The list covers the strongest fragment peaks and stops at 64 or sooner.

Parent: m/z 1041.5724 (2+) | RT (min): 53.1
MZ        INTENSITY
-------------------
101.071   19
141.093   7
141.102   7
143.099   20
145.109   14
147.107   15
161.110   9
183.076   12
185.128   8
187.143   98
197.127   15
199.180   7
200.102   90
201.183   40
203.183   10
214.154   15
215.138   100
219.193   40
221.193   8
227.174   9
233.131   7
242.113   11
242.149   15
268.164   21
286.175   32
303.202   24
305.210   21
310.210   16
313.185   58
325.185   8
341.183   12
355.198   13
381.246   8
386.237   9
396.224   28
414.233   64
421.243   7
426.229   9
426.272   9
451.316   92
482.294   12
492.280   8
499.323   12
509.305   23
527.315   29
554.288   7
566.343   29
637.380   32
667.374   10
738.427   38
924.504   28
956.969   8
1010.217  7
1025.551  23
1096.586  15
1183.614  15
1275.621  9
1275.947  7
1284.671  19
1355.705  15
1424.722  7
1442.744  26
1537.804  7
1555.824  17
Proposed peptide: TIAQIISATSATWTADK(itraq8) (very strong)
Modifications: an iTRAQ 8-plex tag on K17
Chemical formula: C85[13C]7H152N23[15N]O30
Mass error: -0.4 ppm
Share of listed intensity explained: 74%
Backbone bonds with an ion: 15 of 16
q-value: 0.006
Measured neutral mass: 2081.130 Da
Matched peaks:
451.316  y1 +K(itraq8)
566.343  y2 +D
637.380  y3 +A
738.427  y4 +T
924.504  y5 +W
1025.551  y6 +T
1096.586  y7 +A
1183.614  y8 +S
1284.671  y9 +T
1355.705  y10 +A
1442.744  y11 +S
1555.824  y12 +I
215.138  b2 +TI
286.175  b3 +A
414.233  b4 +Q
527.315  b5 +I
1424.722  y11-18
1537.804  y12-18
197.127  b2-18
268.164  b3-18
396.224  b4-18
509.305  b5-18
187.143  a2
386.237  a4
499.323  a5
185.128  internal-IA
199.180  internal-II-28
200.102  internal-AQ
214.154  internal-QI-28
227.174  internal-II
242.149  internal-QI
313.185  internal-IAQ
426.272  internal-IAQI
101.071  immonium Q
305.210  cleaved tag

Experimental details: Organism(s): Trichinella pseudospiralis. Conditions of this sample: material: excretory-secretory products of muscle larvae; time: muscle larva stage; isolates mixed: USA, Australia, Russia (2 channels each). Digestion was done with trypsin. Which instrument? Q Exactive.